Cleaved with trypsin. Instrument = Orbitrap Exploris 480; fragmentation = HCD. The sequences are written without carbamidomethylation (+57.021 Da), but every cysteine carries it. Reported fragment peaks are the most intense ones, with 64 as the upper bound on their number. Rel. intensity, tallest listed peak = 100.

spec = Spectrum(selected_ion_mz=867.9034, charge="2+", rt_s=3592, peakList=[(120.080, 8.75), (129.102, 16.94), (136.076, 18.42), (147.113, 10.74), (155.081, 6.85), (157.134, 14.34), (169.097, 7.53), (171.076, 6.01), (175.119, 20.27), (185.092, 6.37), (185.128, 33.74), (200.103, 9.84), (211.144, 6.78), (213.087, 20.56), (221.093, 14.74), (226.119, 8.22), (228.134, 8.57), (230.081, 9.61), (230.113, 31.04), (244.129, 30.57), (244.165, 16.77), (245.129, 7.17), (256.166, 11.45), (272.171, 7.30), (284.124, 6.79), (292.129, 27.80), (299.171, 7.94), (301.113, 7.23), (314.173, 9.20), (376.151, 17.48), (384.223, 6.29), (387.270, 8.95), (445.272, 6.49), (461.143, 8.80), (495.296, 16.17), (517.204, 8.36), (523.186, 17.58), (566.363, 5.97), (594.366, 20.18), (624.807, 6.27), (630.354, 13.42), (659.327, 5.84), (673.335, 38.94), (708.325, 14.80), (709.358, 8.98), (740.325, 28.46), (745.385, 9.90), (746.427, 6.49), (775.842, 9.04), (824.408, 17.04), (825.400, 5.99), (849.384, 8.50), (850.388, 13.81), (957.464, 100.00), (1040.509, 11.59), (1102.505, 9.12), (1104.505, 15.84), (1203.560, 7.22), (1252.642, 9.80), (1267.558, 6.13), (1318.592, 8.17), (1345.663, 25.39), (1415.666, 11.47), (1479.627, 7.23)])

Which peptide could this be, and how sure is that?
{"IAAPDYM[Oxidation]PDDQDVLR": "near certain"}

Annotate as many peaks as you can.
{"136.076": "immonium Y", "157.134": "a2", "175.119": "y1", "185.128": "b2", "256.166": "b3", "284.124": "int(APD)", "376.151": "int(PDY)", "387.270": "y3", "523.186": "int(PDYM[Oxidation])", "630.354": "y5", "708.325": "y12-CH4SO(2+)", "740.325": "y12(2+)", "745.385": "y6", "775.842": "y13(2+)", "957.464": "y8", "1104.505": "y9", "1203.560": "y10-CH4SO", "1267.558": "y10", "1318.592": "y11-CH4SO", "1479.627": "y12"}

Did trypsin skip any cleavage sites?
None.

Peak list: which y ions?
y1, y3, y5, y6, y8, y9, y10, y12 and y13.

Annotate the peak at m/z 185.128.
You are looking at b2 at m/z 185.128, which corresponds to the first 2 residues (IA), charge 1+.